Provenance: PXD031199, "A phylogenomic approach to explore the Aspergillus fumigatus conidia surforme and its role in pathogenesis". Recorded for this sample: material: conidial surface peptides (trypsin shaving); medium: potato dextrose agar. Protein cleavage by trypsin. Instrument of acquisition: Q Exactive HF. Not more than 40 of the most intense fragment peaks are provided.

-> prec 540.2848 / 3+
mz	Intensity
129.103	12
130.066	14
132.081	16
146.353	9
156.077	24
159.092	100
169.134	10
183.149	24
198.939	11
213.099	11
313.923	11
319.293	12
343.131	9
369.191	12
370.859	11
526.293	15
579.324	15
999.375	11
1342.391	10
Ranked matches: {"GDWPLPVKM[+15.9949]PLVGGH": "probable"}
PTMs: oxidation on M9; Theoretical neutral mass: 1617.8337 Da; Precursor error: -0.7 ppm; Intensity explained: 48%; Backbone bonds with an ion: 4 of 14; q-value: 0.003; Measured neutral mass: 1617.833 Da; Cleavage: one end was not made by the enzyme
Explained peaks: 156.077 (y1) | 159.092 (imm(W)) | 213.099 (y2) | 369.191 (y4) | 579.324 (y6)